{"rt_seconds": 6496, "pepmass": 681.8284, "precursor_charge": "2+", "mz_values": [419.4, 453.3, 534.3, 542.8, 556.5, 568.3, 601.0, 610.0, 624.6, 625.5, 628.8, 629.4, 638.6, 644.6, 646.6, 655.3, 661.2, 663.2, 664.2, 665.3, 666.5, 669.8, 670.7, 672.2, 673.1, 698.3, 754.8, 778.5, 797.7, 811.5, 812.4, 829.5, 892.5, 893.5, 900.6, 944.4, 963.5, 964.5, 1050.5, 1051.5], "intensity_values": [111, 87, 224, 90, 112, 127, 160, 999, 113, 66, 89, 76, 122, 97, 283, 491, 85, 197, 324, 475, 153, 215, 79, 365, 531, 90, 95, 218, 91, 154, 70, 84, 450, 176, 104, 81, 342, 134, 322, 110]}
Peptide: SGPASANLMDMLR
Posterior probability: 0.99
Mods: none
Intensity explained: 60%
Backbone bonds with an ion: 9 of 12
Measured neutral mass: 1361.642 Da
Order not fixed by the main ion series: P3-A4, M11-R13
Fragment assignments: y3 (419.4) | y4 (534.3) | y5 (665.3) | y6 (778.5) | y7 (892.5) | y8 (963.5) | y9 (1050.5) | y11^2 (610.0) | y12^2 (638.6) | b8 (698.3) | b9 (829.5) | b10 (944.4) | y12-18^2 (629.4) | b6-18 (453.3) | b7-17 (568.3) | b9-18 (811.5) | prec-18^2 (673.1) | y7 isotope (893.5) | y8 isotope (964.5) | y9 isotope (1051.5)

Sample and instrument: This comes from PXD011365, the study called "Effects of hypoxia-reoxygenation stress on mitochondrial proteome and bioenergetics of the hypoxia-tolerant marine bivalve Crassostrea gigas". Species: Magallana gigas. Sample conditions: material: gill mitochondria; extract: phosphoprotein-enriched mitochondrial proteins. The protein sample was treated with trypsin for digestion. Ion dissociation was performed by CID. Expect fragment mass errors of up to 0.5 m/z.